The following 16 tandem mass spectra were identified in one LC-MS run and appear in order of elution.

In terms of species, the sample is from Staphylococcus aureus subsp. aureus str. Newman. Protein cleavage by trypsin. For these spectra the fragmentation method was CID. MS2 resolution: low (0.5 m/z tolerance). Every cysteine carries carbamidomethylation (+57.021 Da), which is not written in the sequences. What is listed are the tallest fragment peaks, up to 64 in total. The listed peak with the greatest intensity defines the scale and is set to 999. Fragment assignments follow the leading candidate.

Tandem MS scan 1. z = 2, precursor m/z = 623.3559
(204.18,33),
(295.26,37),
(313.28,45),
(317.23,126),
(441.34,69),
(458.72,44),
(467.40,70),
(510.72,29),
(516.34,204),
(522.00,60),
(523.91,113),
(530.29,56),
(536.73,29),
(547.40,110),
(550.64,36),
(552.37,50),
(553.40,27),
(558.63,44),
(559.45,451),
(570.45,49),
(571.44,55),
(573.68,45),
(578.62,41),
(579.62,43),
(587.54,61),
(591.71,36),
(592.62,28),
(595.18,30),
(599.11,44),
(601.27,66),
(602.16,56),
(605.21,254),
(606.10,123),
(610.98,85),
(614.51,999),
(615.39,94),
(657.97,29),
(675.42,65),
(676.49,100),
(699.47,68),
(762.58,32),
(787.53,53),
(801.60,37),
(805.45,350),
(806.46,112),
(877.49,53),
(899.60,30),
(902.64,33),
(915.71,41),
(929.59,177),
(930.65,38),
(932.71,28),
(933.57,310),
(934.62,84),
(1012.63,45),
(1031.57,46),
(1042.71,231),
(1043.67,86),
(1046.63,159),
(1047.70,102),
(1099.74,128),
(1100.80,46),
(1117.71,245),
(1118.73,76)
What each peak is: y2+ at 204.18, y3+ at 317.23, y5+ at 547.40, y6+ at 676.49, y7+ at 805.45, y8+ at 933.57, y8++ at 467.40, y9+ at 1046.63, y9++ at 523.91, y10+ at 1117.71, y10++ at 559.45, b3+ at 313.28, b4+ at 441.34, b5+ at 570.45, b6+ at 699.47, b8+ at 929.59, b9+ at 1042.71, b10+ at 1099.74, y5-NH3+ at 530.29, y7-H2O+ at 787.53, b3-H2O+ at 295.26, b5-H2O+ at 552.37, precursor-H2O++ at 614.51, y7+ 13C at 806.46, b8+ 13C at 930.65, y8+ 13C at 934.62, b9+ 13C at 1043.67, y9+ 13C at 1047.70, b10+ 13C at 1100.80, y10+ 13C at 1118.73
Proposed sequence: KAIKEETELGK
Conf.: 99%
Mods: none
Order taken from the database: T7-E8

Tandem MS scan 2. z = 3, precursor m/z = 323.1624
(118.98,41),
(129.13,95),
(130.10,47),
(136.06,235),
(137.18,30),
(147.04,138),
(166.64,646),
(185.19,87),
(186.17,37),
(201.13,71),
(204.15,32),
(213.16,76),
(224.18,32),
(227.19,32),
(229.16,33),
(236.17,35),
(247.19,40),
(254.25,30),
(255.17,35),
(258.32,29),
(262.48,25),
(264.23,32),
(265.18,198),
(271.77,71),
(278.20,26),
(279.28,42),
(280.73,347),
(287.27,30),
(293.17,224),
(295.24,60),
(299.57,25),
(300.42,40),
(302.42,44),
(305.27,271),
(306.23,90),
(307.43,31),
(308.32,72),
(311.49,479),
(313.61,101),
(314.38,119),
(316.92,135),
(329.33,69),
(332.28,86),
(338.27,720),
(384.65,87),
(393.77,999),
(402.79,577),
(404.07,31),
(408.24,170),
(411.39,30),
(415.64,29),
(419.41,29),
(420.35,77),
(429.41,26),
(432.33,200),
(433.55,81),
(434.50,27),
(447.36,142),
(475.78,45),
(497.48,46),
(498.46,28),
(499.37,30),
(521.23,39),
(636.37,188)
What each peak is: y3+ at 332.28, y3++ at 166.64, y4+ at 447.36, y4++ at 224.18, y5++ at 280.73, y6++ at 338.27, y7++ at 402.79, b2+ at 293.17, b3+ at 408.24, b4+ at 521.23, b5+ at 636.37, y1-H2O+ at 129.13, y3-H2O+ at 314.38, y7-H2O++ at 393.77, a2+ at 265.18, y1+ or b2++ at 147.04, imm. Y at 136.06
Proposed sequence: YEDLDGKK
Conf.: 99%
Mods: none
Order taken from the database: G6-K8

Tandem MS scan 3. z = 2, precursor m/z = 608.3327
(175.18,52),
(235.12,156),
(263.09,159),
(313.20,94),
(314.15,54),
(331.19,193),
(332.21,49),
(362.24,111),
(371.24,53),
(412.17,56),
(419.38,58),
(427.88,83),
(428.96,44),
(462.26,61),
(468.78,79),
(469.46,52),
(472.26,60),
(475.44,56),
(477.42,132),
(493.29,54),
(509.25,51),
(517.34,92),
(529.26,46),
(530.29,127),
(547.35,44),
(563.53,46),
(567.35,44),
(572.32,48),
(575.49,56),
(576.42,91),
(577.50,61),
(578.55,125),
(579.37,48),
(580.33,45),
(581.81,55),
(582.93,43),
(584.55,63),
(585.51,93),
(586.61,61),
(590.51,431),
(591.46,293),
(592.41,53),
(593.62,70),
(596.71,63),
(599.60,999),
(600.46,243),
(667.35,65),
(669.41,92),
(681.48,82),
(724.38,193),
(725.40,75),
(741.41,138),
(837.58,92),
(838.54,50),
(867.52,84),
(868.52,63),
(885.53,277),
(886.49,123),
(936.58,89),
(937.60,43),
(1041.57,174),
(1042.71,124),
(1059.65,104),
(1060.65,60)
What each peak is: y1+ at 175.18, y2+ at 331.19, y4+ at 547.35, y6+ at 741.41, y6++ at 371.24, y7++ at 427.88, y8++ at 477.42, b2+ at 263.09, b3+ at 362.24, b4+ at 475.44, b6+ at 669.41, b8+ at 885.53, b9+ at 1041.57, y2-H2O+ at 313.20, y4-H2O+ at 529.26, y4-NH3+ at 530.29, y5-NH3+ at 667.35, y6-NH3+ at 724.38, y8-NH3+ at 936.58, b8-H2O+ at 867.52, a2+ at 235.12, precursor-H2O++ at 599.60, y6-NH3+ 13C at 725.40, b8+ 13C at 886.49, y8-NH3+ 13C at 937.60, b9+ 13C at 1042.71
Proposed sequence: YVVIGHSERR
Conf.: 99%
Mods: none
Order taken from the database: Y1-V2, G5-H6, S7-E8

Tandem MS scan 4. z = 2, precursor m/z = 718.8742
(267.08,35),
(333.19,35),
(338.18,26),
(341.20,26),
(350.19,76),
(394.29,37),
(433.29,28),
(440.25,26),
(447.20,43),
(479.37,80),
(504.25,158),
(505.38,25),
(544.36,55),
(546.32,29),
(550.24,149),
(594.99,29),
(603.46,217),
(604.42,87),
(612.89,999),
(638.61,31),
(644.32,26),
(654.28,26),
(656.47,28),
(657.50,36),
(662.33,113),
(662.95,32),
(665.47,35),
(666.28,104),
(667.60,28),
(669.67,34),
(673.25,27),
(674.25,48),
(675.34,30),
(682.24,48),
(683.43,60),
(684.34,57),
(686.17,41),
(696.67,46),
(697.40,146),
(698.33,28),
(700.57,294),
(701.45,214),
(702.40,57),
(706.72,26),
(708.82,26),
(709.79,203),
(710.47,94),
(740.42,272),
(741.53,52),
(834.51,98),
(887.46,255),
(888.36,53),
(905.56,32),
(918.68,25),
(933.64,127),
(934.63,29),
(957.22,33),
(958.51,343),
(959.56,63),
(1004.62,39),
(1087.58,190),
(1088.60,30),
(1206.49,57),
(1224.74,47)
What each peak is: y4+ at 433.29, y5+ at 504.25, y7+ at 740.42, y8+ at 887.46, y9+ at 958.51, y10+ at 1087.58, y10++ at 544.36, y11+ at 1224.74, y11++ at 612.89, y12++ at 662.33, b3+ at 350.19, b4+ at 479.37, b5+ at 550.24, b6+ at 697.40, b7+ at 834.51, b8+ at 933.64, b9+ at 1004.62, a8+ at 905.56, y6+ or b11++ at 603.46, precursor-H2O++ at 709.79, y5+ 13C at 505.38, b6+ 13C at 698.33, y7+ 13C at 741.53, y8+ 13C at 888.36, b8+ 13C at 934.63, y9+ 13C at 959.56, y10+ 13C at 1088.60
Proposed sequence: IVHEAFHVANSGR
Conf.: 99%
Mods: none
Order taken from the database: N10-R13

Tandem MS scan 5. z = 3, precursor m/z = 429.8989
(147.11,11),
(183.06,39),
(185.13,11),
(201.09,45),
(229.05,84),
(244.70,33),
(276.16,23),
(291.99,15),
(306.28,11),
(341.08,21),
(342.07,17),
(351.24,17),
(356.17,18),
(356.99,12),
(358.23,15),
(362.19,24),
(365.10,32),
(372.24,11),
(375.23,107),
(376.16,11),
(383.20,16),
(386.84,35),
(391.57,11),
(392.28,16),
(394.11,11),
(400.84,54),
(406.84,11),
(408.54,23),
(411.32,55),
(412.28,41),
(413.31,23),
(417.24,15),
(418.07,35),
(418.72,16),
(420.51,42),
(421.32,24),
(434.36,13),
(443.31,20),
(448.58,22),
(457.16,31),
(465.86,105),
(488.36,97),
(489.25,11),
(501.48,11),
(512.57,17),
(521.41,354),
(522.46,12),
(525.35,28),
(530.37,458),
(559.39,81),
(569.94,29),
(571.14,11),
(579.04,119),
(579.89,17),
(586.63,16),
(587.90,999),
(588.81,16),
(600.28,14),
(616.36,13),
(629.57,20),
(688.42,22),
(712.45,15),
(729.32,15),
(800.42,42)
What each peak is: y2+ at 276.16, y3+ at 375.23, y4+ at 488.36, y4++ at 244.70, y5+ at 559.39, y6+ at 688.42, y8++ at 465.86, y9++ at 530.37, y10++ at 587.90, b2+ at 229.05, b7+ at 800.42, b7++ at 400.84, y9-H2O++ at 521.41, y10-H2O++ at 579.04, a2+ at 201.09, y3+ 13C at 376.16, y4+ 13C at 489.25
Proposed sequence: LDENKEALVEK
Conf.: 99%
Mods: none
Order taken from the database: N4-K5, E10-K11

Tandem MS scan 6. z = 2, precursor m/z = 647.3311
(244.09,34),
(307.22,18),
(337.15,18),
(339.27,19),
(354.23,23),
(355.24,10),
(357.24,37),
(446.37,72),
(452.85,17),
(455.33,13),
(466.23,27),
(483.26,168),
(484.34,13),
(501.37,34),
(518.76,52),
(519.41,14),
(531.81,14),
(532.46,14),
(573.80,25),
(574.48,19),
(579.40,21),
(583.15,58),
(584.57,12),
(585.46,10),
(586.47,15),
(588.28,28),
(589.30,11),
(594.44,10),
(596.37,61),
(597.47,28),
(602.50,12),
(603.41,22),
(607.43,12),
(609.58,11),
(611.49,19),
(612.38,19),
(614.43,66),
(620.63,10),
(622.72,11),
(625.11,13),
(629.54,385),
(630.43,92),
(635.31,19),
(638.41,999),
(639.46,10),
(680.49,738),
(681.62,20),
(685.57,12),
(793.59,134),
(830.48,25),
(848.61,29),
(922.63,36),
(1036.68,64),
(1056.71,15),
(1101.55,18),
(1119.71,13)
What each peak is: y4+ at 446.37, y6+ at 680.49, y7+ at 793.59, y8+ at 922.63, y9+ at 1036.68, y10++ at 583.15, b4+ at 501.37, b5+ at 614.43, b7+ at 848.61, b3-H2O+ at 354.23, b4-H2O+ at 483.26, b5-H2O+ at 596.37, b7-H2O+ at 830.48, precursor-H2O++ at 638.41, y6+ 13C at 681.62
Proposed sequence: EQNELPHGTIR
Conf.: 99%
Mods: none
Order taken from the database: P6-H7, G8-R11

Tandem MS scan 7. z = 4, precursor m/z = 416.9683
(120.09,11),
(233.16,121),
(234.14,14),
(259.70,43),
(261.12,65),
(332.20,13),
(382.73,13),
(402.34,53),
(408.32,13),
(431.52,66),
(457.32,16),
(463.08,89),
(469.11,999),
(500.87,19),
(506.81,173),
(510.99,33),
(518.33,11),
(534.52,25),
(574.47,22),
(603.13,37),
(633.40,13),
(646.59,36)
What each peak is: y5++ at 259.70, y10++ at 534.52, y12++ at 646.59, y12+++ at 431.52, y13+++ at 469.11, y14+++ at 506.81, b2+ at 261.12, b10++ at 574.47, y13-H2O+++ at 463.08, a2+ at 233.16
Proposed sequence: FLLSHGFVMDGEGKK
Conf.: 99%
Mods: none
Order taken from the database: S4-H5, G6-D10, G11-K15

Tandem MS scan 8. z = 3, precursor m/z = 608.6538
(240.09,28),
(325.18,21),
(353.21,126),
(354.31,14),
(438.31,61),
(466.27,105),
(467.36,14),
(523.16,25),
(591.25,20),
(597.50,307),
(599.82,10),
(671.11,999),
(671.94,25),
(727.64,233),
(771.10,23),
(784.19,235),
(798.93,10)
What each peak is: y10++ at 597.50, y11++ at 671.11, y12++ at 727.64, y13++ at 784.19, y13+++ at 523.16, b2-H2O+ at 240.09, b3-H2O+ at 353.21, b4-H2O+ at 466.27, b3-H2O+ 13C at 354.31, b4-H2O+ 13C at 467.36
Proposed sequence: EQLIFPEIDYDKVSK
Conf.: 90%
Mods: none
Order taken from the database: E1-Q2, P6-K15

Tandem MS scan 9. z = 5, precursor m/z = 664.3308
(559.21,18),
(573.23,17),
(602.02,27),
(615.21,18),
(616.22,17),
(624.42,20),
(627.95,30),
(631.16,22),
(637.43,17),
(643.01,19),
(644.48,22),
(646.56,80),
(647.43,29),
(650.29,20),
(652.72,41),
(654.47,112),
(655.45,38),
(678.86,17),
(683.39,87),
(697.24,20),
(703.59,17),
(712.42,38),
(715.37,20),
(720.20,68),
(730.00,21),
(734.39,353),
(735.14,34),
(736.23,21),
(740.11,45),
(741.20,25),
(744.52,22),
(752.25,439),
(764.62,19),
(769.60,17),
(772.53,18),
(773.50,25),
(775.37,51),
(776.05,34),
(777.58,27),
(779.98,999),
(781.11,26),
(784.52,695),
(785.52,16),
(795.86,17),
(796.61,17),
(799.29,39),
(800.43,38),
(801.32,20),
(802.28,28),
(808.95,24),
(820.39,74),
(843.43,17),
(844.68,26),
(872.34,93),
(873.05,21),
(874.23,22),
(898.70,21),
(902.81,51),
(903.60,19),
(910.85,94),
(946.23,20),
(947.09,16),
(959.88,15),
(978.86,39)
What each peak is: y6+ at 799.29, y22+++ at 872.34, y23+++ or y14-NH3++ at 910.85
Proposed sequence: AIEAGFDGVEIHGANHYLIHQFVSPYYNR
Conf.: 90%
Mods: none
Order taken from the database: A1-D7, G8-V23, S24-R29

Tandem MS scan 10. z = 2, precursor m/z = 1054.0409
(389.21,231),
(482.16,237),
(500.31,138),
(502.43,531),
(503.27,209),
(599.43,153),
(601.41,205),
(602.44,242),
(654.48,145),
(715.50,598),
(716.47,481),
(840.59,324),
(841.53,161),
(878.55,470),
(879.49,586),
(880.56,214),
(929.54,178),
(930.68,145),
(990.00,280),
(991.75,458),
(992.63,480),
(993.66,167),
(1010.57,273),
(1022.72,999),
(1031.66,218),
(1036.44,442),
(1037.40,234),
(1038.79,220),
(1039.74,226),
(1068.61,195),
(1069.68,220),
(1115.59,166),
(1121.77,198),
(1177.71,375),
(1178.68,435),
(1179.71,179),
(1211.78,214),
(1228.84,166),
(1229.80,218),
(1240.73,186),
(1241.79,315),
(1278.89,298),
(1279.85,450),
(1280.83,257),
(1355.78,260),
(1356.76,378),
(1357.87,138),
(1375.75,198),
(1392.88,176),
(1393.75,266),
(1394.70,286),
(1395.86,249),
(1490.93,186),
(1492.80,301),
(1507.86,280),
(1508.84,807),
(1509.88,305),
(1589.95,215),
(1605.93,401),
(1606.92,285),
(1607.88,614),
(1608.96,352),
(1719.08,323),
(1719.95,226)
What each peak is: y3+ at 389.21, y4+ at 502.43, y5+ at 601.41, y6+ at 715.50, y7+ at 878.55, y8+ at 991.75, y10+ at 1177.71, y11+ at 1278.89, y12+ at 1393.75, y13+ at 1507.86, y14+ at 1606.92, b5+ at 500.31, b6+ at 599.43, b9+ at 929.54, b11+ at 1115.59, b12+ at 1228.84, y12-H2O+ at 1375.75, y14-NH3+ at 1589.95, y4+ 13C at 503.27, y12+ 13C at 1394.70
Proposed sequence: ADITVVNDTGELYNVINQK with an M+1 precursor
Conf.: 90%
Mods: none
Order taken from the database: A1-V5, G10-E11, N17-K19

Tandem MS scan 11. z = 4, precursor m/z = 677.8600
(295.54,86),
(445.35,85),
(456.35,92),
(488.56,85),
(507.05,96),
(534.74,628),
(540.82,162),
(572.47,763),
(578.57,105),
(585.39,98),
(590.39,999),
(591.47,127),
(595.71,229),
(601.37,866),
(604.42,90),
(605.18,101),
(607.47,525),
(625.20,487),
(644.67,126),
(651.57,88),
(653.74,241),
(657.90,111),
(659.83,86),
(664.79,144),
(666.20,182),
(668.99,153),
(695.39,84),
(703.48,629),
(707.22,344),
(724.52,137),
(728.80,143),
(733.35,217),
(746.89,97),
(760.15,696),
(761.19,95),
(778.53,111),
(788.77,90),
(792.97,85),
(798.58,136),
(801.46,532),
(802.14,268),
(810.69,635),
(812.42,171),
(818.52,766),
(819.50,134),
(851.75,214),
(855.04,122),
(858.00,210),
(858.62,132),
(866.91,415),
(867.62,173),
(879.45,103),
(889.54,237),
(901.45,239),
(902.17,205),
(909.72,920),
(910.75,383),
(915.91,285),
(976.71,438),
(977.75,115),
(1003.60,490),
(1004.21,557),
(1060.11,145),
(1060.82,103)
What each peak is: y5+ at 590.39, y6+ at 703.48, y7+ at 818.52, y8+ at 889.54, y8++ at 445.35, y9+ at 976.71, y16++ at 851.75, b14++ at 760.15, b15++ at 810.69, b16++ at 866.91, b17+++ at 607.47, b19++ at 1003.60, b20++ at 1060.11, b20+++ at 707.22, b7-NH3+ at 733.35, b16-H2O++ at 858.00, b12++ or y18+++ at 653.74, b15-H2O++ or y7-NH3+ at 801.46, y5+ 13C at 591.47, y7+ 13C at 819.50, y9+ 13C at 977.75
Proposed sequence: KFNSDASKEEGIVLTISADLPFAQK
Conf.: 99%
Mods: none
Order taken from the database: K1-E9, E10-L14, P21-K25

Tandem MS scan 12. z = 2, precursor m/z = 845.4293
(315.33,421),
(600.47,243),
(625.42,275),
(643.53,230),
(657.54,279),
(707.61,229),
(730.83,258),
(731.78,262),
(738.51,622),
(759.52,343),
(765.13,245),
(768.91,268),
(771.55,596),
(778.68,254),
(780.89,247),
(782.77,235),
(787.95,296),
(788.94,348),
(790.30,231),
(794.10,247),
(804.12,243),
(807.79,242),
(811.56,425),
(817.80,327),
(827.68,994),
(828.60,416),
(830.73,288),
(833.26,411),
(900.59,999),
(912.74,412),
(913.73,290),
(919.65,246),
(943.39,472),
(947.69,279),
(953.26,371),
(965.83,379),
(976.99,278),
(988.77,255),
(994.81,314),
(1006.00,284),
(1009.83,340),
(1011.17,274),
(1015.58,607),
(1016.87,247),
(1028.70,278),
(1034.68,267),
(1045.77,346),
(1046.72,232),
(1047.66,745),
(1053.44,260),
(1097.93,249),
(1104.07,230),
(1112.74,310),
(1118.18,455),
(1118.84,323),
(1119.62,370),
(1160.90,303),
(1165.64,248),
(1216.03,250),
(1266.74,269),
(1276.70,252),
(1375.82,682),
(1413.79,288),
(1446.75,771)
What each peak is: y3+ at 315.33, y5+ at 600.47, y6+ at 657.54, y7+ at 771.55, y8+ at 900.59, y9+ at 1047.66, y10+ at 1118.84, y13++ at 738.51, b6+ at 643.53, b8+ at 919.65, b11+ at 1276.70, b12+ at 1375.82, b13+ at 1446.75, b6-H2O+ at 625.42, b9-H2O+ at 1015.58
Proposed sequence: TIIDEAFENGWVAPK
Conf.: 99%
Mods: none
Order taken from the database: T1-I2, I3-E5, P14-K15

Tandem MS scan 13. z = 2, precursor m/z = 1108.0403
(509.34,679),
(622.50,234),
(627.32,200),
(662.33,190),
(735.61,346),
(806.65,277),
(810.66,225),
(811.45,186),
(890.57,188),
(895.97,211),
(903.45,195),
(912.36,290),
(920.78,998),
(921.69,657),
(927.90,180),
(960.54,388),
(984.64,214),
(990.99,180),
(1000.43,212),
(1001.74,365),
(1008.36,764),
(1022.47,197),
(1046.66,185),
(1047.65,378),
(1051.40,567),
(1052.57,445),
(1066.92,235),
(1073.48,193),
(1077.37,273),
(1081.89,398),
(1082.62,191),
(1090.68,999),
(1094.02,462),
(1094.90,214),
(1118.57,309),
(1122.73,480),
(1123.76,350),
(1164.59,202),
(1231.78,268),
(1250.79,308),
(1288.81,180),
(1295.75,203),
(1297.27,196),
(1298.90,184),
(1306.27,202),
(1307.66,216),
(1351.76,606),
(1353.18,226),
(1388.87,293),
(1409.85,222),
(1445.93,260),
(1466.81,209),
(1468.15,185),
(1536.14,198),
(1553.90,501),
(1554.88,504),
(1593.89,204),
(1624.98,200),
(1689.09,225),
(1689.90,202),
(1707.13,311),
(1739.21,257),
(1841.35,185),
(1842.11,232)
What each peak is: y4+ at 509.34, y5+ at 622.50, y6+ at 735.61, y7+ at 806.65, y8+ at 920.78, y9+ at 1051.40, y10+ at 1122.73, y11+ at 1250.79, y12+ at 1351.76, y13+ at 1466.81, y14+ at 1553.90, y15+ at 1624.98, y16+ at 1739.21, y18++ at 1008.36, b6+ at 662.33, b11+ at 1164.59, b12+ at 1295.75, b13+ at 1409.85, b15+ at 1593.89, b16+ at 1707.13, y8+ 13C at 921.69, y9+ 13C at 1052.57, y10+ 13C at 1123.76, y14+ 13C at 1554.88
Proposed sequence: VTFENASDTQAMNALINFTK
Conf.: 99%
Mods: none
Order taken from the database: V1-T2, F3-E4, N17-K20

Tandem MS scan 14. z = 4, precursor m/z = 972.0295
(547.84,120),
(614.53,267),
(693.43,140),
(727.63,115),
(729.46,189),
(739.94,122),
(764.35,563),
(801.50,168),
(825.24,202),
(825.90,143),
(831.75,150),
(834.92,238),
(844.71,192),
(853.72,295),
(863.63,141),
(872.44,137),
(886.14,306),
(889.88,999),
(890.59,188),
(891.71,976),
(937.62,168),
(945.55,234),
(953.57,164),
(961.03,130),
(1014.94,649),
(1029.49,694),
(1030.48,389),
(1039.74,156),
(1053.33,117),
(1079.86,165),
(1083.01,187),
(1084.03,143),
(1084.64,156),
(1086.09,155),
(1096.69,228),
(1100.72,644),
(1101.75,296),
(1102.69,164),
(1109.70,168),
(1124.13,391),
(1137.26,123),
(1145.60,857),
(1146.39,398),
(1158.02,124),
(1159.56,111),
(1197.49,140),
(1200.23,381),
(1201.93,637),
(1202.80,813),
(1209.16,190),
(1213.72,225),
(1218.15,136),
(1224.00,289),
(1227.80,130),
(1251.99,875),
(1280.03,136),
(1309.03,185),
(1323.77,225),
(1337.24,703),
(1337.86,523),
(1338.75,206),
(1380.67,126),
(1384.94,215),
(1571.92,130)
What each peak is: y6+ at 614.53, y7+ at 729.46, y8+ at 844.71, y10+ at 1029.49, y11+ at 1100.72, y12+ at 1213.72, y15+ at 1384.94, b17++ at 825.24, b18++ at 889.88, b23++ at 1145.60, b24++ at 1201.93, b25+++ at 834.92, b26++ at 1280.03, b26+++ at 853.72, b28++ at 1337.24, b32+++ at 1014.94, b33+++ at 1053.33, b10-H2O+ at 890.59, b28+++ or b10-NH3+ at 891.71, y10+ 13C at 1030.48, y11+ 13C at 1101.75
Proposed sequence: VAVAGGIKPDTIKDIVAESPDLVIVGGGIANADDPVEAAK
Conf.: 90%
Mods: none
Order taken from the database: V1-A17, S19-V23, N31-A32, P35-K40

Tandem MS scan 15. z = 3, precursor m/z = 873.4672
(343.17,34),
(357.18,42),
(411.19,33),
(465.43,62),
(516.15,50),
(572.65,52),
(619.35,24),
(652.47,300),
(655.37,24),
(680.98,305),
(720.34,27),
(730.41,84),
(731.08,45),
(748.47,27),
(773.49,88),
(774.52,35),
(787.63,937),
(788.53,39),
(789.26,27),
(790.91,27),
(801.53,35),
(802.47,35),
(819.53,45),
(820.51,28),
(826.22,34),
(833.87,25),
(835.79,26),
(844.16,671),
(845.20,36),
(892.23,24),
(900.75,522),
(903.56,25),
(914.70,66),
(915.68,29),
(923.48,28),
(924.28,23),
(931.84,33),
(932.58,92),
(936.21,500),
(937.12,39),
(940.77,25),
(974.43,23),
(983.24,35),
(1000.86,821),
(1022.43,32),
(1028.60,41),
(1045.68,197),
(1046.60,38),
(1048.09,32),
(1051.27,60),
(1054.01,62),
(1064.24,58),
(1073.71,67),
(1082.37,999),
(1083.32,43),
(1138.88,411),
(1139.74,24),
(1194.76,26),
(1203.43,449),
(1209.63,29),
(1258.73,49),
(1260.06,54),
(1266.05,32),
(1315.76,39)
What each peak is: y7+ at 773.49, y11++ at 652.47, y12++ at 680.98, y14++ at 787.63, y15++ at 844.16, y16++ at 900.75, y17++ at 936.21, y18++ at 1000.86, y19++ at 1082.37, y20++ at 1138.88, y21++ at 1203.43, b3+ at 343.17, b5+ at 619.35, b6+ at 748.47, b7+ at 819.53, b8+ at 932.58, b11+ at 1258.73, b12+ at 1315.76, b7-H2O+ at 801.53, b9-NH3+ at 1028.60, y13++ or b6-H2O+ at 730.41, b9+ or b18++ at 1045.68, y7+ 13C at 774.52, b7+ 13C at 820.51
Proposed sequence: VNELYEALLNVGCITRPFPTGVR
Conf.: 99%
Mods: only the fixed ones
Order taken from the database: V1-N2, N10-V11, C13-R16, P17-R23

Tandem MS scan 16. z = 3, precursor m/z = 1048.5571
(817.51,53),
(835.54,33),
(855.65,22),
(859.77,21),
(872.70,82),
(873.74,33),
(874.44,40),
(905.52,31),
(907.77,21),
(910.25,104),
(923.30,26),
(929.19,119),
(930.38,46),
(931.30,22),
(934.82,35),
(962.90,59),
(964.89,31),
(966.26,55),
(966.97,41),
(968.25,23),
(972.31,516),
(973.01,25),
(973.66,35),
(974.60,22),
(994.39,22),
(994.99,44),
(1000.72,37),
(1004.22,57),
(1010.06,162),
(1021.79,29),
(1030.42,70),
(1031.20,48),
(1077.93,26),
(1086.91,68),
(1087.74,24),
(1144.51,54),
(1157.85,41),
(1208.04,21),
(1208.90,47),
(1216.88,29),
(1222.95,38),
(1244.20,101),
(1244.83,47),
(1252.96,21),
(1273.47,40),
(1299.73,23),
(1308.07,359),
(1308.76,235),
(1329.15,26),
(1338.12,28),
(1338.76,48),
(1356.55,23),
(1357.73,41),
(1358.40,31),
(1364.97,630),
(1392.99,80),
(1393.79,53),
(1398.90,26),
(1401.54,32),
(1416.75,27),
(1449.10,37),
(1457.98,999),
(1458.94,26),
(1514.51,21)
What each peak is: y9+ at 972.31, b23++ at 1308.07, b24+++ at 910.25, b25++ at 1392.99, b25+++ at 929.19
Proposed sequence: LSLGVENYEDIERDIIQALDKAQIGEIV
Conf.: 90%
Mods: none
Order taken from the database: L1-L19, D20-Q23, E26-V28